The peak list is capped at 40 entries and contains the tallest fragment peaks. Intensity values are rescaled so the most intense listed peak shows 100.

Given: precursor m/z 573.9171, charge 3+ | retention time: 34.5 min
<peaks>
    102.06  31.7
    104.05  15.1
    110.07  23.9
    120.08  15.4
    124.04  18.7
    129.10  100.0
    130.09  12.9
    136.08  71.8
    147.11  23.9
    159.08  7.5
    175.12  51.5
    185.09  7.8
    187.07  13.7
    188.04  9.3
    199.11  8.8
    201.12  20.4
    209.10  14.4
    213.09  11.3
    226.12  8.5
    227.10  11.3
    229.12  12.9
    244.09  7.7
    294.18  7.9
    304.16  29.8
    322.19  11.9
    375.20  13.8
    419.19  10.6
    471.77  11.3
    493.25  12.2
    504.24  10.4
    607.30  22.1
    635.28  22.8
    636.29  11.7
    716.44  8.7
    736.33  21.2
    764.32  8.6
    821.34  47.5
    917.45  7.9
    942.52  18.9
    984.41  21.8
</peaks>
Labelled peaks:
mz,ion
175.12,y1 +R
304.16,y2 +E
375.20,y3 +A
504.24,y4 +E
635.28,y5 +M
764.32,y6 +E
821.34,y7 +G
984.41,y8 +Y
209.10,b2 +HA
322.19,b3 +I
493.25,b5 +GN
607.30,b6 +N
736.33,b7 +E
159.08,internal-GE-CO
187.07,internal-GE
244.09,internal-NE
102.06,E immonium
104.05,M immonium
110.07,H immonium
136.08,Y immonium
Rank 1: HAIGNNEYGEMEAER
Conf.: 99%
Modifications: none
Calculated monoisotopic mass: 1718.7318 Da
Error: -1.4 ppm
Backbone bonds with an ion: 12 of 14
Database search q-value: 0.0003
Taxon: Homo sapiens
Measured neutral mass: 1718.729 Da
Order not shown by the fragments: H1-A2, G4-N5

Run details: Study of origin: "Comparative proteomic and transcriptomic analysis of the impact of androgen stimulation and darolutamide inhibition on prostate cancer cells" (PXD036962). Sample species: Homo sapiens. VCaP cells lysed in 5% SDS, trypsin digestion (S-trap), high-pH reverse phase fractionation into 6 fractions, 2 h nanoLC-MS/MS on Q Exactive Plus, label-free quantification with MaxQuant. Sample details: strain: VCaP; material: prostate cancer cell line. Proteins were proteolysed with trypsin. Run on Q Exactive Plus, fragmented with HCD.